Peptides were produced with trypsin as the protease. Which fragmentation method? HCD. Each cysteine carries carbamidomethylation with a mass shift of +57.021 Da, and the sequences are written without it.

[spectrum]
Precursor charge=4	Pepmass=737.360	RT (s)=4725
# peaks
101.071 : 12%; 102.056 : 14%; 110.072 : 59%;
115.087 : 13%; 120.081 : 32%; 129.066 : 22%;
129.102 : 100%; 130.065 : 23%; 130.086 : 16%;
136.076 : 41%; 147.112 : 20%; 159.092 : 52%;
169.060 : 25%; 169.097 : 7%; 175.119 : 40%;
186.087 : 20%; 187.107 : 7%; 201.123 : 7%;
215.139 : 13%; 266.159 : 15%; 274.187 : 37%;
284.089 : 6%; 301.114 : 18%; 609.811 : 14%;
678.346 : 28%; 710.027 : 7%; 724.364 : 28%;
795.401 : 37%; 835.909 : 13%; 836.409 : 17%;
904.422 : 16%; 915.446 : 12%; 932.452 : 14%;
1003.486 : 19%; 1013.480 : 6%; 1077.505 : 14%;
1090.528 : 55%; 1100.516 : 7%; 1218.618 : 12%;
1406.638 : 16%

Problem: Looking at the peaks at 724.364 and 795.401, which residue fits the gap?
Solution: For a gap of 71.037, the match is alanine (A), with residue mass 71.037.

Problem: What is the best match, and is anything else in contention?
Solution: GQDVGRYQVSWSLDHKSAHAGTYEVR
Match confidence: 0.99

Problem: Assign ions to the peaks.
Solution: 101.071: Q immonium | 102.056: E immonium | 110.072: H immonium | 129.066: int. AG | 136.076: Y immonium | 159.092: W immonium | 169.060: b2-NH3 | 169.097: int. VS-H2O | 175.119: y1 | 186.087: b2 | 187.107: int. VS | 201.123: int. SL | 266.159: int. HK | 274.187: y2 | 284.089: b3-NH3 | 301.114: b3 | 609.811: y11^2+ | 678.346: y12^2+ | 724.364: y6 | 795.401: y7 | 835.909: y15^2+ | 836.409: y15^2+ 13C | 904.422: b8 | 915.446: y8-NH3 | 932.452: y8 | 1003.486: b9 | 1013.480: y18-NH3^2+ | 1077.505: y19-NH3^2+ | 1090.528: b10 | 1218.618: y11